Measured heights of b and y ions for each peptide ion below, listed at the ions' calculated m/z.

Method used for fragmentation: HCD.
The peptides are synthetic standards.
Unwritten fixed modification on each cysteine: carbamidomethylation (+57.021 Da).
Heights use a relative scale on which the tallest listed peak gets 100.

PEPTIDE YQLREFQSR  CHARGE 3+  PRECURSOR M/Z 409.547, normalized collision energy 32
175.119	14 "y1"
262.151	11 "y2"
281.161	1 "b4²⁺"
292.129	5 "b2"
345.682	1 "b5²⁺"
390.210	10 "y3"
405.213	1 "b3"
411.714	10 "y6²⁺"
468.257	100 "y7²⁺"
532.286	85 "y8²⁺"
537.278	13 "y4"
561.314	1 "b4"
666.321	14 "y5"
690.357	1 "b5"

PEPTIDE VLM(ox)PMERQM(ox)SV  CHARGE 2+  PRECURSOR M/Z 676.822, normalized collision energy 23
205.118	1 "y2"
213.160	12 "b2"
352.154	1 "y3"
360.195	34 "b3"
497.228	7 "y8²⁺"
570.746	49 "y9²⁺"
574.767	6 "b9²⁺"
618.283	5 "b10²⁺"
627.288	6 "y10²⁺"
636.313	3 "y5"
717.331	2 "b6"
765.356	4 "y6"
873.432	1 "b7"
896.396	2 "y7"
993.449	100 "y8"
1001.491	2 "b8"
1140.485	10 "y9"

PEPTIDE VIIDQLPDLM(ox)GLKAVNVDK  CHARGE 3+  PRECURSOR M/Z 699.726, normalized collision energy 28
147.113	8 "y1"
213.160	49 "b2"
326.244	7 "b3"
441.271	3 "b4"
569.329	8 "b5"
602.342	9 "y11²⁺"
645.357	4 "y6"
708.382	100 "y13²⁺"
764.924	28 "y14²⁺"
828.953	18 "y15²⁺"
886.467	48 "y16²⁺"
943.009	62 "y17²⁺"
1415.756	10 "y13"

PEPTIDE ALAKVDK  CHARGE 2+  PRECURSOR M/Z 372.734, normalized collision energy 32
147.113	44 "y1"
185.128	41 "b2"
256.166	13 "b3"
262.140	54 "y2"
280.674	9 "y5²⁺"
337.216	18 "y6²⁺"
361.208	61 "y3"
384.261	1 "b4"
483.329	4 "b5"
489.303	29 "y4"
560.340	100 "y5"
598.356	3 "b6"
673.424	13 "y6"

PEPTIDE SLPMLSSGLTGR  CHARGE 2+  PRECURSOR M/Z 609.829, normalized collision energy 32
175.119	14 "y1"
201.123	11 "b2"
232.140	2 "y2"
298.176	6 "b3"
333.188	1 "y3"
395.725	1 "y8²⁺"
429.217	10 "b4"
446.272	3 "y4"
461.245	2 "y9²⁺"
503.294	13 "y5"
509.771	100 "y10²⁺"
542.301	1 "b5"
566.313	1 "y11²⁺"
590.326	22 "y6"
677.358	64 "y7"
790.442	67 "y8"
921.482	25 "y9"
1018.535	32 "y10"

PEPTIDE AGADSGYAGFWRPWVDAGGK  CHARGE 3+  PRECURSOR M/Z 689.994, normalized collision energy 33
129.066	60 "b2"
147.113	41 "y1"
200.103	40 "b3"
204.134	22 "y2"
261.156	49 "y3"
315.130	23 "b4"
332.193	100 "y4"
402.162	9 "b5"
447.220	57 "y5"
493.264	13 "y9²⁺"
546.288	10 "y6"
586.304	9 "y10²⁺"
659.838	13 "y11²⁺"
688.349	62 "y12²⁺"
723.867	75 "y13²⁺"
805.399	27 "y14²⁺"
829.420	33 "y8"
833.910	65 "y15²⁺"
877.426	52 "y16²⁺"
934.939	43 "y17²⁺"
970.458	13 "y18²⁺"
985.521	18 "y9"
998.969	12 "y19²⁺"
1171.601	12 "y10"
1375.691	14 "y12"

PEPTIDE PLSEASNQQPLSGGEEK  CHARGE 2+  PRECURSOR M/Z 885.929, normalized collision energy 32
147.113	5 "y1"
211.144	29 "b2"
276.155	9 "y2"
298.176	21 "b3"
405.198	3 "y3"
427.219	16 "b4"
462.219	9 "y4"
498.256	12 "b5"
519.241	25 "y5"
585.288	6 "b6"
606.273	35 "y6"
637.305	1 "y12²⁺"
672.823	1 "y13²⁺"
699.331	4 "b7"
719.357	5 "y7"
780.860	1 "y15²⁺"
816.410	100 "y8"
827.389	7 "b8"
944.468	8 "y9"
955.448	9 "b9"
1052.501	1 "b10"
1072.527	7 "y10"
1165.585	1 "b11"
1186.570	9 "y11"
1252.617	1 "b12"
1273.602	20 "y12"
1309.638	1 "b13"
1344.639	12 "y13"
1473.682	5 "y14"
1495.702	1 "b15"
1560.714	13 "y15"
1673.798	2 "y16"

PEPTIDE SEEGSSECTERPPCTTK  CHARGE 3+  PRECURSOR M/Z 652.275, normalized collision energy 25
147.113	1 "y1"
217.082	57 "b2"
346.124	11 "b3"
352.176	1 "y6²⁺"
403.146	3 "b4"
430.226	1 "y7²⁺"
490.178	1 "b5"
494.748	1 "y8²⁺"
545.271	2 "y9²⁺"
625.287	8 "y10²⁺"
689.808	7 "y11²⁺"
703.344	3 "y6"
733.324	18 "y12²⁺"
776.840	15 "y13²⁺"
805.351	62 "y14²⁺"
859.445	1 "y7"
869.872	100 "y15²⁺"
934.393	1 "y16²⁺"

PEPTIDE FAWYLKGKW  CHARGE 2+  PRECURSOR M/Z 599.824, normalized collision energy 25
205.097	51 "y1"
219.113	31 "b2"
333.192	3 "y2"
390.214	12 "y3"
405.192	23 "b3"
490.771	100 "y7²⁺"
497.779	14 "b8²⁺"
518.309	16 "y4"
526.290	25 "y8²⁺"
568.255	12 "b4"
631.393	30 "y5"
681.340	8 "b5"
794.456	51 "y6"
809.434	3 "b6"
866.456	6 "b7"
980.535	57 "y7"
994.551	46 "b8"
1051.572	10 "y8"

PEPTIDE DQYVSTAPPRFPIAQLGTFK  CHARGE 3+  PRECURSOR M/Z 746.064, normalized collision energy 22
147.113	1 "y1"
244.093	62 "b2"
294.181	1 "y2"
407.156	49 "b3"
452.250	1 "y4"
487.787	1 "y9²⁺"
506.225	23 "b4"
593.257	4 "b5"
631.812	1 "b11²⁺"
639.372	1 "y11²⁺"
680.338	1 "b12²⁺"
687.898	1 "y12²⁺"
694.304	1 "b6"
736.425	74 "y13²⁺"
764.430	1 "y7"
765.341	6 "b7"
771.943	20 "y14²⁺"
822.467	21 "y15²⁺"
865.983	100 "y16²⁺"
915.517	41 "y17²⁺"
974.567	1 "y9"
997.049	41 "y18²⁺"

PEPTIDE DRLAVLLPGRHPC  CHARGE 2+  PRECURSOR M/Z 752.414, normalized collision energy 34
179.048	16 "y1"
272.135	18 "b2"
276.101	60 "y2"
362.171	2 "y6²⁺"
385.219	3 "b3"
413.160	16 "y3"
418.713	1 "y7²⁺"
456.257	4 "b4"
475.255	1 "y8²⁺"
546.338	31 "b10²⁺"
555.325	6 "b5"
569.261	1 "y4"
614.867	17 "b11²⁺"
616.850	1 "y11²⁺"
626.283	2 "y5"
663.394	6 "b12²⁺"
668.409	8 "b6"
694.901	100 "y12²⁺"
723.336	36 "y6"
781.493	18 "b7"
836.420	12 "y7"
935.567	2 "b9"
949.504	12 "y8"
1048.572	7 "y9"
1091.668	4 "b10"
1119.609	7 "y10"
1232.693	7 "y11"

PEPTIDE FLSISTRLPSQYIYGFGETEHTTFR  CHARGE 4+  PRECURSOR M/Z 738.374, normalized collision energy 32
175.119	16 "y1"
261.160	97 "b2"
322.187	7 "y2"
331.174	17 "y5²⁺"
348.192	41 "b3"
395.696	4 "y6²⁺"
423.235	20 "y3"
446.220	14 "y7²⁺"
524.283	43 "y4"
539.252	35 "y9²⁺"
612.786	38 "y10²⁺"
615.846	7 "b11²⁺"
641.297	74 "y11²⁺"
661.342	42 "y5"
722.828	100 "y12²⁺"
779.370	15 "y13²⁺"
790.384	27 "y6"
801.729	8 "y20³⁺"
805.457	8 "b7"
830.740	21 "y21³⁺"
860.902	11 "y14²⁺"
868.434	13 "y22³⁺"
891.432	54 "y7"
897.445	45 "y23³⁺"
918.541	10 "b8"
935.140	5 "y24³⁺"
1016.974	6 "y17²⁺"
1020.474	19 "y8"
1077.496	76 "y9"
1224.564	30 "y10"
1230.684	10 "b11"
1245.606	8 "y21²⁺"
1281.586	80 "y11"
1444.649	65 "y12"
1557.733	8 "y13"